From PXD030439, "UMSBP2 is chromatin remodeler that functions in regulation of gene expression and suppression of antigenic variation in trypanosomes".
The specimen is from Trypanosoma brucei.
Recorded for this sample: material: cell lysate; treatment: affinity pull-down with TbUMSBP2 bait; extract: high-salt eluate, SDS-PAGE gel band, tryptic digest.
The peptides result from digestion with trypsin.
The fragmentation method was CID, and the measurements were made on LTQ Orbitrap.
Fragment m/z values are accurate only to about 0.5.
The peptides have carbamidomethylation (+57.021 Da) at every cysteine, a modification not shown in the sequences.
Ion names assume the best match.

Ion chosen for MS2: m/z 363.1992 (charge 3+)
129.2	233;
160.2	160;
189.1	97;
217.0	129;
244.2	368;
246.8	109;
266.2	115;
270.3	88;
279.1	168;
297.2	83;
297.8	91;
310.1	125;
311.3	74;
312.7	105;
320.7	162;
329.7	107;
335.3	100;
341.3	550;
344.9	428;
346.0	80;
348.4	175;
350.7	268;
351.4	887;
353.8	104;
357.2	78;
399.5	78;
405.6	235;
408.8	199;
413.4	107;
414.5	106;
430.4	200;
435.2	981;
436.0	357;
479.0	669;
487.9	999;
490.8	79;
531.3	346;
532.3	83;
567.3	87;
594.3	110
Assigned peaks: y8^2+ at 487.9; y2 at 244.2; y4 at 531.3; y1-H2O at 129.2; y3 at 430.4; b5^2+ at 279.1; y4^2+ at 266.2; b6^2+ at 329.7; b5-H2O^2+ at 270.3; y4 isotope at 532.3; parent-H2O^3+ at 357.2
ID: LKEGETWPK
Chance of being right: 98%
Theoretical neutral mass: 1086.5710 Da; Bond coverage: 4 of 8; Source protein: aspartyl aminopeptidase (Tb03.3K10.500, Q57V45); Taxon: Trypanosoma brucei; Neutral mass: 1086.576 Da